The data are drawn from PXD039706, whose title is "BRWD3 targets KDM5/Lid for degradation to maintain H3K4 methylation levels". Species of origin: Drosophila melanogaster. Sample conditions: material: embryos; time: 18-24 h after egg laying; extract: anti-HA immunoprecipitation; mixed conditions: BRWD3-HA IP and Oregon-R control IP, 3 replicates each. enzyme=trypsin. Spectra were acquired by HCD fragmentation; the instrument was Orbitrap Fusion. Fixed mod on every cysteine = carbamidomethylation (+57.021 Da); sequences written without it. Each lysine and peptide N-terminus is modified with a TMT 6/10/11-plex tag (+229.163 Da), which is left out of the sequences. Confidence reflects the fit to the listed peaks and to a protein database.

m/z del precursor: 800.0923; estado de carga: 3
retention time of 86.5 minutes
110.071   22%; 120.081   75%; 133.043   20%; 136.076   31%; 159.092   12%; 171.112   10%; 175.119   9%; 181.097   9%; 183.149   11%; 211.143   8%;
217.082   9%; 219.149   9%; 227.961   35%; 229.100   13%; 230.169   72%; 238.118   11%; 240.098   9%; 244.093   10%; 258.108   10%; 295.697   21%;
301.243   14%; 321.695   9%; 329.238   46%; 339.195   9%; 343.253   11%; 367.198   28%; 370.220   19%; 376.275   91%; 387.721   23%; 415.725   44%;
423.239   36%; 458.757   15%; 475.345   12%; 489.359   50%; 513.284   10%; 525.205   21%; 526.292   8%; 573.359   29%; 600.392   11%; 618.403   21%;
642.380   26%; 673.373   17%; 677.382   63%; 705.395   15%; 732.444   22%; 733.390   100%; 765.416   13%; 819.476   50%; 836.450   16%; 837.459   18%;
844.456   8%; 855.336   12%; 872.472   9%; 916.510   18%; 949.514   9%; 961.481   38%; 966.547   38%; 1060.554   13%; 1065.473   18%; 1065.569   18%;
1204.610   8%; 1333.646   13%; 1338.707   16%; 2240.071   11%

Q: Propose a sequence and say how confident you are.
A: VPFCPMVGSEVFSNEIK, probability 0.99

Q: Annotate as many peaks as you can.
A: {"immonium F": 120.081, "immonium C(cam)": 133.043, "internal SE": 217.082, "internal PM": 229.100, "cleaved tag": 230.169, "internal NE": 244.093, "a1": 301.243, "b1": 329.238, "y1": 376.275, "y2": 489.359, "b3": 573.359, "y3-H2O": 600.392, "y3": 618.403, "a4": 705.395, "y4": 732.444, "b4": 733.390, "y5": 819.476, "y6-NH3": 949.514, "b6": 961.481, "y6": 966.547, "b7": 1060.554, "b9": 1204.610, "b10": 1333.646, "y10": 1338.707}

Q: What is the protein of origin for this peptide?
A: RuvB-like helicase 1 (pont, Q9VH07), residues 91 to 107.

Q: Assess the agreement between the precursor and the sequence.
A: The error is +3.0 ppm, given a calculated m/z of 800.0899.